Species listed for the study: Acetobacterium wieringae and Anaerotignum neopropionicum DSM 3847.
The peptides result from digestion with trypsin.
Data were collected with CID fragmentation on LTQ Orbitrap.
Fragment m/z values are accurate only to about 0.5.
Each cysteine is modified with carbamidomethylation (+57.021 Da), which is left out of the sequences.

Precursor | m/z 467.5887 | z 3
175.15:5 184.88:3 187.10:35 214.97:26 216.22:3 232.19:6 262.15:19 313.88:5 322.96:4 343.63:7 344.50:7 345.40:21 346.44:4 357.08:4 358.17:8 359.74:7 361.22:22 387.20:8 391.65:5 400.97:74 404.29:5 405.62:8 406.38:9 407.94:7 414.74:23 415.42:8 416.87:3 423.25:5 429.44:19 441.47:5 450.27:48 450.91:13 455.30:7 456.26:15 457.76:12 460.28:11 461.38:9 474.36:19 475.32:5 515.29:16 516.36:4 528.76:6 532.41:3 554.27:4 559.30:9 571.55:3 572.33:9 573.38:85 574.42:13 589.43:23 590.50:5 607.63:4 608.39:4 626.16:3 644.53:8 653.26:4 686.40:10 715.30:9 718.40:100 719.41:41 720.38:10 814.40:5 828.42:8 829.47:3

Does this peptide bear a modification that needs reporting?
No, nothing to report.

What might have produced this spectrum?
DRDKEAIVEIGR
P(correct): 99%

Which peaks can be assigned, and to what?
- 175.15: y1
- 232.19: y2
- 345.40: y3
- 474.36: y4
- 573.38: y5
- 686.40: y6
- 429.44: y11(3+)
- 387.20: b3
- 515.29: b4
- 715.30: b6
- 358.17: b6(2+)
- 828.42: b7
- 414.74: b7(2+)
- 528.76: b9(2+)
- 456.26: y4-H2O
- 475.32: y4+i
- 516.36: b4+i
- 574.42: y5+i
- 829.47: b7+i

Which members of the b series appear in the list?
b3, b4, b6, b7 and b9.

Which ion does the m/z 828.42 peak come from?
m/z 828.42 is due to b7, that is, the first 7 residues (DRDKEAI), charge 1+.

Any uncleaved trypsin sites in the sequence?
Yes: after R2 and K4 (2 in all).